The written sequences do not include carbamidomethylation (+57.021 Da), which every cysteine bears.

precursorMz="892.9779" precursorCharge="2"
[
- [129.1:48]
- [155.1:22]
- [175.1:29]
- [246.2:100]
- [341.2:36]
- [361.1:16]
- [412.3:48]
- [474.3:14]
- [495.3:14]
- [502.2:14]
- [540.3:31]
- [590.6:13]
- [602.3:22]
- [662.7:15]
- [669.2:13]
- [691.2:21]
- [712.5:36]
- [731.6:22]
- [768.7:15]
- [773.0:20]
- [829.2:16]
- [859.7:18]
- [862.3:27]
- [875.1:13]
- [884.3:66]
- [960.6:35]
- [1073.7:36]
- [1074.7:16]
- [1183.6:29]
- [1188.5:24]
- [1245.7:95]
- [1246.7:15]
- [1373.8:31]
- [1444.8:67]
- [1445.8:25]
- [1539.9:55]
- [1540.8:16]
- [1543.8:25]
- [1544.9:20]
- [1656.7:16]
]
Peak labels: {"175.1": "y1 +R", "246.2": "y2 +A", "361.1": "y3 +D", "474.3": "y4 +L", "602.3": "y5 +Q", "731.6": "y6 +E", "859.7": "y7 +Q", "960.6": "y8 +T", "1073.7": "y9 +L", "1188.5": "y10 +D", "1245.7": "y11 +G", "1373.8": "y12 +Q", "1444.8": "y13 +A", "1543.8": "y14 +V", "1656.7": "y15 +L", "829.2": "y15 2+", "341.2": "b3 +KLV", "412.3": "b4 +A", "540.3": "b5 +Q", "712.5": "b7 +GD", "1183.6": "b11", "1539.9": "b14 +QLD", "884.3": "prec-H2O 2+", "1074.7": "y9 13C", "1246.7": "y11 13C", "1445.8": "y13 13C", "1540.8": "b14 13C", "1544.9": "y14 13C"}
Putative peptide: KLVAQGDLTQEQLDAR - 0.99
Modified residues: none
Chemical formula: C75H129N23O27
Theoretical neutral mass: 1783.9428 Da
Precursor error: -0.9 ppm
Matched intensity: 80%
Cleavages seen: 15 of 15
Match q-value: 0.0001
Measured neutral mass: 1783.941 Da

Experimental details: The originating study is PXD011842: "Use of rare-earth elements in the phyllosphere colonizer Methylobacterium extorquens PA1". The sample was sourced from Methylorubrum extorquens PA1. Sample conditions: strain: PA1; material: bacterial cells; setting: in planta (Arabidopsis thaliana phyllosphere). The proteins had been digested by trypsin. The mass spectrometer used was Orbitrap Fusion, with HCD as the fragmentation method. Fragment tolerance: 0.5 m/z.